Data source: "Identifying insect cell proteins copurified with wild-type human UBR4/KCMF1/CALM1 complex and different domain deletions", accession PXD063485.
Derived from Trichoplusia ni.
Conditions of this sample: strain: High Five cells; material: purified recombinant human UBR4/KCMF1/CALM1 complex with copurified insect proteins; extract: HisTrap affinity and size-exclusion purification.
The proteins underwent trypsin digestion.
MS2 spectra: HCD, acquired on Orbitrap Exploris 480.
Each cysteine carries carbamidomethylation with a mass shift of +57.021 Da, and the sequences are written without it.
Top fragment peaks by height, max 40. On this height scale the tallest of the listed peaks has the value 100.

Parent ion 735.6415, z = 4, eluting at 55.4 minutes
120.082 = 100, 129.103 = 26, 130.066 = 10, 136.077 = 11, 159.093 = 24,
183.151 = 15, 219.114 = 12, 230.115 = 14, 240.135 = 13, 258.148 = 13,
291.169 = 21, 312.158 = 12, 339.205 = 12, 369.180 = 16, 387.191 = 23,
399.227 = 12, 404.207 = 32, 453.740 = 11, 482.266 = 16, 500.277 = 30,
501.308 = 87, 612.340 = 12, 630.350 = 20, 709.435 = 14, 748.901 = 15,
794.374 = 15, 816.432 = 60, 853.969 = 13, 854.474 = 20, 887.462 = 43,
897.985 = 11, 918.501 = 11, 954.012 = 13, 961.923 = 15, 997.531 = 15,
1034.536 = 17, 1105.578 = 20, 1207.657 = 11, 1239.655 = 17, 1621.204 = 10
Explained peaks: 120.082 is imm. F; 129.103 is y1-H2O; 159.093 is imm. W; 219.114 is AF internal; 240.135 is b2-H2O; 258.148 is b2; 291.169 is y3; 312.158 is PVD internal; 339.205 is PIQ internal; 369.180 is b3-H2O; 387.191 is b3; 482.266 is b4-H2O; 500.277 is b4; 501.308 is y5; 612.340 is b16^3; 630.350 is y6; 748.901 is b13^2; 816.432 is y7; 853.969 is b15^2; 854.474 is b15^2 isotope; 887.462 is y8; 997.531 is b9; 1034.536 is y9; 1105.578 is y10; 1239.655 is b11
First choice: EKEIPVDSVEIKEPIQAFAWEPIGSK (99%)
PTMs: none
Theoretical neutral mass: 2938.5328 Da
Precursor mass error: +1.4 ppm
Matched intensity: 76%
Backbone bonds with an ion: 14 of 25
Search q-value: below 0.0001
Protein: Eukaryotic translation initiation factor 3 subunit B (LOC113494682, A0A7E5VL21)
Residues: 436-461
Taxon: Trichoplusia ni
Order not fixed by the main ion series: E1-K2, P5-V9, E10-I11, K12-E13, P14-I15, P22-I23, G24-K26